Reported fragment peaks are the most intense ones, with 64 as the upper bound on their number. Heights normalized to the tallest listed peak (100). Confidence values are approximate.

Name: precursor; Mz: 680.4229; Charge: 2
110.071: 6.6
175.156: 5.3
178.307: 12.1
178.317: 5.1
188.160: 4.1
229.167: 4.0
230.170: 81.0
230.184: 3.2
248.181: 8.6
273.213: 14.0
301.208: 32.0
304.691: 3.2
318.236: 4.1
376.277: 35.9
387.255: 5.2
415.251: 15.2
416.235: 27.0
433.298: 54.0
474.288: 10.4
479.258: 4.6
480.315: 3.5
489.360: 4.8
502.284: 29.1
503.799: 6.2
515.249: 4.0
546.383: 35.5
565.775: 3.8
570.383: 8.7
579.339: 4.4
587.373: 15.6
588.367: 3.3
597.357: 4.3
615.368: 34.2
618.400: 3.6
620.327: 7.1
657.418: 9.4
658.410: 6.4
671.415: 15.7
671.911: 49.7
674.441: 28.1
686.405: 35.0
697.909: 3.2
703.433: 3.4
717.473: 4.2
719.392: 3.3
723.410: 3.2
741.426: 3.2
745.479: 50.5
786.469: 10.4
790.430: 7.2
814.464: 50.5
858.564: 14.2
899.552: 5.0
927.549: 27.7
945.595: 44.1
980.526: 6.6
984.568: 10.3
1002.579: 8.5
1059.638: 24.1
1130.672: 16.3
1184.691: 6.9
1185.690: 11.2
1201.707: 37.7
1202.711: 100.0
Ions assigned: [(376.277, "y1 +K(tmt)"), (433.298, "y2 +G"), (546.383, "y3 +L"), (674.441, "y4 +Q"), (745.479, "y5 +A"), (858.564, "y6 +L"), (945.595, "y7 +S"), (1059.638, "y8 +N"), (301.208, "b1 +(tmt)-A"), (415.251, "b2 +N"), (502.284, "b3 +S"), (615.368, "b4 +L"), (686.405, "b5 +A"), (814.464, "b6 +Q"), (927.549, "b7 +L"), (984.568, "b8 +G"), (657.418, "y4-NH3"), (597.357, "b4-H2O"), (273.213, "a1"), (387.255, "a2"), (474.288, "a3"), (587.373, "a4"), (658.410, "a5"), (786.469, "a6"), (899.552, "a7"), (671.415, "prec-H2O^2"), (671.911, "prec-NH3^2"), (230.170, "intact tag")]
Leading candidate: (tmt)-ANSLAQLGK(tmt), 99%
Formula: C54[13C]8H108N14[15N]2O17 | Cleavages seen: 8 of 8 | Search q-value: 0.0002 | Measured neutral mass: 1358.831 Da | Order not shown by the fragments: none

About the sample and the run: Derived from Arabidopsis thaliana. Seedlings lysed in urea/SDS buffer, FASP digestion, TMT6 labelling, offline pre-fractionation on Ultimate 3000, nano-LC-MS/MS on Orbitrap Fusion Lumos with EASY-nLC; Proteome Discoverer 2.1 and Scaffold Q+. Experimental condition: strain: Col-4; material: seedlings; genotype: wild type; medium: half-strength Murashige and Skoog, 1% sucrose, agar; fraction: 5. Digestion: trypsin. For these measurements the instrument was Orbitrap Fusion Lumos and fragmentation was done by HCD.